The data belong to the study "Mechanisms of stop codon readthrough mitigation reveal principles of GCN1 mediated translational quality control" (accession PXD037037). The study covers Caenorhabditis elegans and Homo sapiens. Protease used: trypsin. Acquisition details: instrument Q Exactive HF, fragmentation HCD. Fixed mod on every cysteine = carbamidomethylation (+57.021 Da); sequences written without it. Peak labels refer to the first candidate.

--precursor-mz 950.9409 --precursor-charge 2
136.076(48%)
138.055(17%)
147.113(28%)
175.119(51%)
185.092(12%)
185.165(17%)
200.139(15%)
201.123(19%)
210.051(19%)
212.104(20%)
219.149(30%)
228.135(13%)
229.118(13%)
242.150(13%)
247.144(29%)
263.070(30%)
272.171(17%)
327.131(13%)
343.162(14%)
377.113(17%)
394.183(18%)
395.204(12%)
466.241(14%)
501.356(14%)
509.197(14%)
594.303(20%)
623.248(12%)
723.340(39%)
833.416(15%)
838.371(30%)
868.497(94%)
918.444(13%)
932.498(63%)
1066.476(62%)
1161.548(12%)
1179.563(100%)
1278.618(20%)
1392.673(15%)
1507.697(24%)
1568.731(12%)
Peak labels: imm(Y) = 136.08 | y1 = 175.12 | int. LD-CO = 201.12 | a2 = 219.15 | int. LD = 229.12 | b2 = 247.14 | int. M[Oxidation]D = 263.07 | int. M[Oxidation]DN = 377.11 | b3 = 394.18 | y3 = 395.20 | y4 = 466.24 | y6 = 594.30 | b5 = 623.25 | y7 = 723.34 | y8 = 838.37 | y10 = 1066.48 | y11-H2O = 1161.55 | y11 = 1179.56 | y12 = 1278.62 | y13 = 1392.67 | y14 = 1507.70
Possible identities: {"FVM[Oxidation]DNVLDLDEGAAGYR": "near certain"}
Monoisotopic mass: 1899.8673 Da
Error: -0.0 ppm
Intensity explained: 59%
Backbone bonds with an ion: 12 of 16
Organism: Caenorhabditis elegans
Precursor neutral mass: 1899.867 Da
Order not fixed by the main ion series: F1-V2, D8-L9, G12-A13, G15-Y16